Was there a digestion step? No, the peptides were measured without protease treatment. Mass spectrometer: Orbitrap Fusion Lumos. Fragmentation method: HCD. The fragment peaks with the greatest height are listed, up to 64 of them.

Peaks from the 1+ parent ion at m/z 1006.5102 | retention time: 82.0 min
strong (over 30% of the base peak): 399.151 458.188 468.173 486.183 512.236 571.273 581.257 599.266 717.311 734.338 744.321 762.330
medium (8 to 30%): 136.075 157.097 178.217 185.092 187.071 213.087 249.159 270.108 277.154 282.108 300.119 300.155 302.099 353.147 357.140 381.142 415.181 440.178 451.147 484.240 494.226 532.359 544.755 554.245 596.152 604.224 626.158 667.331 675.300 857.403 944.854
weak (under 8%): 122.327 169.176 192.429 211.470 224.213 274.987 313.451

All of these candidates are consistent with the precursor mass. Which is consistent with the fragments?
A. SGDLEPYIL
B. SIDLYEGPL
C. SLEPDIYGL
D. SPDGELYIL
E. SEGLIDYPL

Answer: D

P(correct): 99%
Annotated peaks: 486.183 b5, 599.266 b6, 399.151 int PDGE, 762.330 b7, 581.257 b6-H2O, 571.273 a6, 468.173 b5-H2O, 744.321 b7-H2O, 734.338 a7, 458.188 a5, 512.236 int PDGEL, 213.087 int PD, 357.140 b4, 675.300 int PDGELY, 300.119 b3, 249.159 int LY-CO, 270.108 int PDG, 277.154 int LY, 300.155 int GEL, 157.097 a2, 136.075 Imm-Y, 302.099 int DGE, 185.092 b2, 857.403 b8-H2O, 187.071 int GE, 415.181 int DGEL